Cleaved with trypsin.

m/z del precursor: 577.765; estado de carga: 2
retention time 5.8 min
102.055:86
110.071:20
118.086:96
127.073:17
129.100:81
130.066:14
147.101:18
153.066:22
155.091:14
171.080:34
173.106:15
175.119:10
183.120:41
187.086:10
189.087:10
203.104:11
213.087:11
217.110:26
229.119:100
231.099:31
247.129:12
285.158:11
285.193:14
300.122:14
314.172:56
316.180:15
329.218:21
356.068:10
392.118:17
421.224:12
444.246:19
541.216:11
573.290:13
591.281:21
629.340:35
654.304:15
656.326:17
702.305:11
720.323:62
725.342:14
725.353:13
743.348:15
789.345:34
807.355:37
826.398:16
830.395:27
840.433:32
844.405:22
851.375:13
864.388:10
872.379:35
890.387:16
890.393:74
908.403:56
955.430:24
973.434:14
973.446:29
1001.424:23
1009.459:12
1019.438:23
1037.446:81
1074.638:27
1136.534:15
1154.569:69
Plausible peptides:
1. KTVDM(ox)ESTEV, 99%
Modifications: oxidation on M5 | Chemical formula: C46H79N11O21S | Monoisotopic mass: 1153.5173 Da | Intensity explained: 44% | Bond coverage: 7 of 9 | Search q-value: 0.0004 | Precursor neutral mass: 1153.515 Da | Peptide ends: one end was not made by the enzyme
Assigned peaks: immonium E 102.06, y1 118.09, y2-H2O 229.12, y2 247.13, b3 329.22, b4 444.25, b5 591.28, b6-CH4SO 656.33, b6 720.32, b7-H2O 789.35, b7 807.36, b8-CH4SO 844.41, b8-H2O 890.39, b8 908.40, b9-CH4SO 973.45, b9-H2O 1019.44, b9 1037.45